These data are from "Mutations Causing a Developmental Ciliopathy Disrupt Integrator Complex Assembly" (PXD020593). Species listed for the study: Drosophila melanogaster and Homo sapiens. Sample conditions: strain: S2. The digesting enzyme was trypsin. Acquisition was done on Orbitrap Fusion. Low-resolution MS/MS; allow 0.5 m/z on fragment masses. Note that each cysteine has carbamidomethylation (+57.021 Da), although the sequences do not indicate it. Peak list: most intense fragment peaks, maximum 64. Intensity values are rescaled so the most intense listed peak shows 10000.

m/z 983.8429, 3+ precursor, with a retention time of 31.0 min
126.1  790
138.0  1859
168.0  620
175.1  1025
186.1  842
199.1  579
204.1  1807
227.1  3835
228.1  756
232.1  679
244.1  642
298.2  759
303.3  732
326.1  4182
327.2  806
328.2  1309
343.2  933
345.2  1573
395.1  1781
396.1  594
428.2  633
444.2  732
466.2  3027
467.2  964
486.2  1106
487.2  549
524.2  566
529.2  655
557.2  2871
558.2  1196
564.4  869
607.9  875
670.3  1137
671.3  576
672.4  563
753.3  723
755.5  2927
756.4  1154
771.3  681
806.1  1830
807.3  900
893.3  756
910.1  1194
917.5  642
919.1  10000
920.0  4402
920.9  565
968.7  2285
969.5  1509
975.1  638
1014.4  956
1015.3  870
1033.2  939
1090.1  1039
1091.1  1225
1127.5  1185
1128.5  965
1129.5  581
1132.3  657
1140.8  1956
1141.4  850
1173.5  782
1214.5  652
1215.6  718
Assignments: 175.1 is y(1) +R, 303.3 is y(2) +K, 893.3 is y(8), 1127.5 is y(10) +PH, 564.4 is y(10)++, 1214.5 is y(11) +S, 607.9 is y(11)++, 755.5 is y(14)++ +PVV, 806.1 is y(15)++ +T, 919.1 is y(17)++ +PE, 968.7 is y(18)++ +V, 1033.2 is y(19)++ +E, 1090.1 is y(20)++ +N, 1140.8 is y(21)++ +T, 227.1 is b(2) +[Acetyl]-AL, 326.1 is b(3) +V, 486.2 is b(4) +C, 557.2 is b(5) +A, 670.3 is b(6) +L, 771.3 is b(7) +T, 1014.4 is b(9) +NE, 910.1 is y(17)-H2O++, 753.3 is b(7)-H2O, 199.1 is a(2), 298.2 is a(3), 529.2 is a(5), 558.2 is b(5) 13C, 671.3 is b(6) 13C, 1128.5 is y(10) 13C
Best candidate: [Acetyl]-ALVCALTNEVPETPVVSPHSGAVFEKR
Estimated probability: 99%
Also possible: none
Elemental formula: C130H209N35O41S | Precursor error: +0.1 ppm | Explained intensity: 56% | Protein match: Pre-mRNA-processing factor 19 (Prp19, Q7KLW9) | Residues: 2-28 | Taxon: Drosophila melanogaster | Observed mass: 2948.507 Da | Stretches of unproven order: A1-L2, P11-E12, P14-V16, P18-H19, S20-E25